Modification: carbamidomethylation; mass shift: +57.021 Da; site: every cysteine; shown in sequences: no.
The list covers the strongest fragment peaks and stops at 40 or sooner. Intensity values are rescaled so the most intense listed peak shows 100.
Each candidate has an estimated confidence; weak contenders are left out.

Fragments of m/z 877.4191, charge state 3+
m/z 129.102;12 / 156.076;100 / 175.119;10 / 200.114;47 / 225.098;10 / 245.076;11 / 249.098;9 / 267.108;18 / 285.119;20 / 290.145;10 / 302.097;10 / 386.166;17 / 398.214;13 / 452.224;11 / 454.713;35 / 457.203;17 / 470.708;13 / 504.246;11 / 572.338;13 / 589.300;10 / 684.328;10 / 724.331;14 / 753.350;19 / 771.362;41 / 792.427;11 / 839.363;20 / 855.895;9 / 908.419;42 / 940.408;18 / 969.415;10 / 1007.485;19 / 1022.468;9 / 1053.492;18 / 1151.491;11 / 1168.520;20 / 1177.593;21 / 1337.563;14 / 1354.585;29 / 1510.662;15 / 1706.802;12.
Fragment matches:
y1: 156.076
b1: 200.114
int(HS): 225.098
int(DE): 245.076
y2-H2O: 267.108
y2: 285.119
int(DEG): 302.097
y3: 386.166
b3: 398.214
int(HSNI): 452.224
y8++: 454.713
y4: 457.203
b8++: 470.708
y9++: 504.246
y11++: 589.300
y6: 684.328
b6: 724.331
y7-H2O: 753.350
y7: 771.362
b7: 839.363
y8: 908.419
b8: 940.408
y9: 1007.485
b19-NH3++: 1022.468
b9: 1053.492
b10-NH3: 1151.491
b10: 1168.520
y11: 1177.593
b12-NH3: 1337.563
b12: 1354.585
b14: 1510.662
Peptide call: (carb)-RPTPNDDTLDEGVGLVHSNIATEH
ID confidence: very high
Lower-ranked matches: none close
Mods: carbamylation on the N-terminus | Formula: C109H172N34O42 | Monoisotopic mass: 2629.2368 Da | Matched intensity: 87% | Organism: Homo sapiens

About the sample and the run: The sample derives from Homo sapiens. The sample: clinical group: histologically normal; time: fetal; material: testis; extract: basic reversed-phase peptide fractionation; method: basic reversed-phase fractionation, LTQ Orbitrap Elite; fraction: 27. Fragmented using HCD.